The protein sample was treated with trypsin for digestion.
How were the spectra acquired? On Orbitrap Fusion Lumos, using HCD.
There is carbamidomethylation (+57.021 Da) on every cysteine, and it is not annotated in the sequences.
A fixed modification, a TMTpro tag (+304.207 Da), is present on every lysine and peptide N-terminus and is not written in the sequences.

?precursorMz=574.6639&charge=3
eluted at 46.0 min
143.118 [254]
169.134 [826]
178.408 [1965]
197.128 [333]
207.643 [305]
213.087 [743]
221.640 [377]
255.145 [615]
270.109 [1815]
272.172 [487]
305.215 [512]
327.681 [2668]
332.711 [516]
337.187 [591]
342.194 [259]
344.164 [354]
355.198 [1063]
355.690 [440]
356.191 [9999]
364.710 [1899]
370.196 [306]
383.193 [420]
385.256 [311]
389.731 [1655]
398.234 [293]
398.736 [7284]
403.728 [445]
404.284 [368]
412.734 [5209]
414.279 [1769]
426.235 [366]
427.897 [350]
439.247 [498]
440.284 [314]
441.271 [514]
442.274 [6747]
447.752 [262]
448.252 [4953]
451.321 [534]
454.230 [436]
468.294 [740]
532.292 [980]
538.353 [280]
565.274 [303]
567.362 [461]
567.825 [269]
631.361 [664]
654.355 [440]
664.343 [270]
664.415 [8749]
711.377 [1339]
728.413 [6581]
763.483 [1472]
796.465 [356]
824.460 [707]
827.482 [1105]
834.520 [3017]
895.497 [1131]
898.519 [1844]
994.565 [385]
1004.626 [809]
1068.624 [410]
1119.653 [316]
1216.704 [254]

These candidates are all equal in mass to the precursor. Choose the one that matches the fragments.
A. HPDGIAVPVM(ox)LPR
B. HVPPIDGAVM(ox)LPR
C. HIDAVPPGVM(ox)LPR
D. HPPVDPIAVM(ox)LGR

Choice A (HPDGIAVPVM(ox)LPR). Ion types: b and y; matched: 20 for A, 6 for B, 6 for C and 2 for D.

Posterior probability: 0.99
Assigned peaks:
  272.172 y2
  385.256 y3
  532.292 y4
  631.361 y5
  728.413 y6
  364.710 y6^2+
  827.482 y7
  898.519 y8
  1068.624 y10
  442.274 b1
  221.640 b1^2+
  654.355 b3
  327.681 b3^2+
  711.377 b4
  356.191 b4^2+
  824.460 b5
  412.734 b5^2+
  895.497 b6
  448.252 b6^2+
  994.565 b7
  255.145 y2-NH3
  468.294 y4-CH4SO
  567.362 y5-CH4SO
  664.415 y6-CH4SO
  332.711 y6-CH4SO^2+
  763.483 y7-CH4SO
  834.520 y8-CH4SO
  1004.626 y10-CH4SO
  1119.653 y11-CH4SO
  1216.704 y12-CH4SO
  403.728 b5-H2O^2+
  439.247 b6-H2O^2+
  414.279 a1
  796.465 a5
  169.134 internal VP-CO
  197.128 internal VP
  213.087 internal PD
  270.109 internal PDG
  344.164 internal PVM(ox)
  383.193 internal PDGI
  454.230 internal PDGIA
  305.215 cleaved tag